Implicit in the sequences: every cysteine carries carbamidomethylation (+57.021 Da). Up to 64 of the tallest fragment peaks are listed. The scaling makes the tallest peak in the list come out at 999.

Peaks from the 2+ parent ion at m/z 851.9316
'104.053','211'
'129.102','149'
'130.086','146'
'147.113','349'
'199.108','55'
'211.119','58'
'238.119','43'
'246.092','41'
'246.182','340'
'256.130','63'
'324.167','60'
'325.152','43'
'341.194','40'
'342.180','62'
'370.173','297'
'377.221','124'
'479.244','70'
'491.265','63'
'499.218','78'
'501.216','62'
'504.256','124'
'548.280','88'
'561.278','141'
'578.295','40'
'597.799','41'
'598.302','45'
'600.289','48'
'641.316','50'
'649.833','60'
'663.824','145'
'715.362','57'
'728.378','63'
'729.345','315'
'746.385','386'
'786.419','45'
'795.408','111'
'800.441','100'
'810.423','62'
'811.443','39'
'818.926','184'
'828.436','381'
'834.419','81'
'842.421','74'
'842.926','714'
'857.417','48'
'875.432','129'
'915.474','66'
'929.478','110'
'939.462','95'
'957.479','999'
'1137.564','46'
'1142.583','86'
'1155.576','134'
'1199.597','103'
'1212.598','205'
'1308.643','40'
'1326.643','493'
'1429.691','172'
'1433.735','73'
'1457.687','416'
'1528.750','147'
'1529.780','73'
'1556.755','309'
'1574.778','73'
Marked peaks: 147.11: y1 +K, 246.18: y2 +V, 377.22: y3 +M, 491.27: y4 +N, 548.28: y5 +G, 746.39: y7 +PT, 875.43: y8 +E, 1142.58: y11 +PGI, 1199.60: y12 +G, 795.41: y15++ +RAY, 341.19: b3 +(ac)-ARA, 504.26: b4 +Y, 561.28: b5 +G, 828.44: b8 +PGI, 957.48: b9 +E, 479.24: b9++, 1155.58: b11 +PT, 578.30: b11++, 1212.60: b12 +G, 1326.64: b13 +N, 663.82: b13++, 1457.69: b14 +M, 729.35: b14++, 1556.76: b15 +V, 129.10: y1-H2O, 130.09: y1-NH3, 728.38: y7-H2O, 857.42: y8-H2O, 324.17: b3-NH3, 810.42: b8-H2O, 939.46: b9-H2O, 1137.56: b11-H2O, 597.80: b12-H2O++, 1308.64: b13-H2O, 800.44: a8, 929.48: a9, 1429.69: a14, 1528.75: a15, 842.93: prec-H2O++, 199.11: int. PT, 238.12: int. PTG-H2O, 246.09: int. NM, 256.13: int. PTG, 370.17: int. PTGN, 501.22: int. PTGNM, 104.05: immonium M, 598.30: b12-H2O++ 13C
Candidates: {"(ac)-ARAYGPGIEPTGNMVK": "near certain, 99%"}
Elemental formula: C74H119N21O23S | Calculated monoisotopic mass: 1701.8508 Da | Precursor error: -1.3 ppm | Intensity explained: 88% | Cleavages seen: 11 of 15 | From protein: Filamin-A (FLNA, P21333) | Position in protein: 284-299 | Organism: Homo sapiens

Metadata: Sample from Homo sapiens. The proteins underwent trypsin digestion. Peptides were fragmented with HCD.